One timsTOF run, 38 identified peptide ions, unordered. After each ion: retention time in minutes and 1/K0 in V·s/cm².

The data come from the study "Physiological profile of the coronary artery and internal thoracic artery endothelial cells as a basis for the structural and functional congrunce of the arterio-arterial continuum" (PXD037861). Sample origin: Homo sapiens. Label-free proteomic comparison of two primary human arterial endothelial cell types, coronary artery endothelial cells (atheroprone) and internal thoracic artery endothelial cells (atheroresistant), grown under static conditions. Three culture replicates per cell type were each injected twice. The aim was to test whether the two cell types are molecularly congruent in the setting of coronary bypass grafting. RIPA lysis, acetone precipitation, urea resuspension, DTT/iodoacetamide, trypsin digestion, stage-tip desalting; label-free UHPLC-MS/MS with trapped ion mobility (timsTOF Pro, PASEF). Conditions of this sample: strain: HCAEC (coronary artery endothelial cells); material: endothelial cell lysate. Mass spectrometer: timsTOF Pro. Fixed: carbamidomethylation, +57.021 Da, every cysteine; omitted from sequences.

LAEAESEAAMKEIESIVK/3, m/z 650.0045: 36.3 min, 1/K0 0.959
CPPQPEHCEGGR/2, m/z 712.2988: 6.7 min, 1/K0 0.954
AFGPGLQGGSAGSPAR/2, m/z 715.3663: 15.8 min, 1/K0 1.005
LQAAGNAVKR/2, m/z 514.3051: 7.0 min, 1/K0 0.905
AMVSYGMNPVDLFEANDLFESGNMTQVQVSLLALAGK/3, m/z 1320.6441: 47.1 min, 1/K0 1.255
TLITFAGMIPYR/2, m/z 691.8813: 37.2 min, 1/K0 1.000
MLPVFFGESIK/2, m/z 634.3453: 35.5 min, 1/K0 0.954
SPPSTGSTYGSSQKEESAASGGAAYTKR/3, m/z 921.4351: 10.9 min, 1/K0 1.176
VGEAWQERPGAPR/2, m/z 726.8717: 13.0 min, 1/K0 1.025
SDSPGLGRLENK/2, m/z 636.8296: 11.8 min, 1/K0 0.968
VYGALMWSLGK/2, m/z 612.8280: 32.2 min, 1/K0 0.937
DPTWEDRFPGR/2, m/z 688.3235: 20.2 min, 1/K0 1.015
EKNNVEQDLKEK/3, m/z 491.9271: 7.6 min, 1/K0 0.869
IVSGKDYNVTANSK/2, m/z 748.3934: 9.9 min, 1/K0 1.036
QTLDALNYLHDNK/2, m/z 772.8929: 23.3 min, 1/K0 1.109
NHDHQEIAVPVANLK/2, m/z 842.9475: 17.7 min, 1/K0 1.104
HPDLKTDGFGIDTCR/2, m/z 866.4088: 18.0 min, 1/K0 1.124
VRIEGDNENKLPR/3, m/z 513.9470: 10.8 min, 1/K0 0.868
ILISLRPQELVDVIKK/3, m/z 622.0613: 33.9 min, 1/K0 0.933
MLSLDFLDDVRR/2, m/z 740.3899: 35.0 min, 1/K0 1.073
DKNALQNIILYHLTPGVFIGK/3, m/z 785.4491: 41.1 min, 1/K0 1.010
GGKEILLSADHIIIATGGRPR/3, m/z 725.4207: 26.2 min, 1/K0 1.033
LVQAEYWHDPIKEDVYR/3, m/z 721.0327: 24.0 min, 1/K0 0.984
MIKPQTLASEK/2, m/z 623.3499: 12.6 min, 1/K0 0.978
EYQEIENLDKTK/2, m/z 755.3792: 15.6 min, 1/K0 1.069
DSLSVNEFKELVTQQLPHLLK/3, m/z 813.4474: 43.5 min, 1/K0 1.087
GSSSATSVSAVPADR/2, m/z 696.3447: 10.8 min, 1/K0 0.990
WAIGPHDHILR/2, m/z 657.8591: 18.7 min, 1/K0 0.994
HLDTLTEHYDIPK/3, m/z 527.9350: 18.1 min, 1/K0 0.896
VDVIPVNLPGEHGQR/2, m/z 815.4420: 24.2 min, 1/K0 1.092
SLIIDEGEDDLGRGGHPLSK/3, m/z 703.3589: 21.4 min, 1/K0 0.965
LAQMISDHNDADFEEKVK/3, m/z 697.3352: 18.1 min, 1/K0 0.976
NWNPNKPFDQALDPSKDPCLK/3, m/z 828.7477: 24.8 min, 1/K0 1.093
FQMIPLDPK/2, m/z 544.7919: 27.5 min, 1/K0 0.896
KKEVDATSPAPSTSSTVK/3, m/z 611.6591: 7.9 min, 1/K0 0.909
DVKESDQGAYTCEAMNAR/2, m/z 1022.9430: 14.1 min, 1/K0 1.175
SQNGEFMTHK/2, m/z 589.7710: 8.4 min, 1/K0 0.923
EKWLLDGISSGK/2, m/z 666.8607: 24.1 min, 1/K0 0.990